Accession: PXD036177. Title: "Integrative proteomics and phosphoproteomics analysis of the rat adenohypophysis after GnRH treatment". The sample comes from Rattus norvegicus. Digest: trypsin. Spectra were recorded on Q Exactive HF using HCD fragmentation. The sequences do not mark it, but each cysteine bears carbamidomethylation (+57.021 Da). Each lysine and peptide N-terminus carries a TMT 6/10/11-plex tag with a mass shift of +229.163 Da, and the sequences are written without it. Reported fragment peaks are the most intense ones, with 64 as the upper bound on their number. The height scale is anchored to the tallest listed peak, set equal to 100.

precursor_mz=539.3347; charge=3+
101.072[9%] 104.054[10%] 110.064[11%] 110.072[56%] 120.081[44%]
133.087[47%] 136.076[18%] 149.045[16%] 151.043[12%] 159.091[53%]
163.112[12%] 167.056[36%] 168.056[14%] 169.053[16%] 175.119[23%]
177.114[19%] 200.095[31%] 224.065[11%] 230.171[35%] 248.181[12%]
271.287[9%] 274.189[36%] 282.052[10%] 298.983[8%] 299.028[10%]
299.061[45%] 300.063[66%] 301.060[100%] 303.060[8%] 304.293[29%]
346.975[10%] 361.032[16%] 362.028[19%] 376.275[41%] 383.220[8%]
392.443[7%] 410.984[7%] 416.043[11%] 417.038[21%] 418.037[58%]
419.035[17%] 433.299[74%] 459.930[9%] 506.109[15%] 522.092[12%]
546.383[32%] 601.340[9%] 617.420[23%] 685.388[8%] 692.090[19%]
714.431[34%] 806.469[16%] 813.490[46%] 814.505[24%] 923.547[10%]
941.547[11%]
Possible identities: {"LEELVWAIGK": "99%"}
Monoisotopic mass: 1614.9751 Da | Mass error: +4.4 ppm | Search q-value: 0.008 | Species: Rattus norvegicus | Residues the ladder does not order: L1-E3
Peak annotations: 433.299 (y2); 159.091 (imm W); 813.490 (b5); 376.275 (y1); 230.171 (tag ion); 714.431 (b4); 546.383 (y3); 617.420 (y4); 601.340 (b3)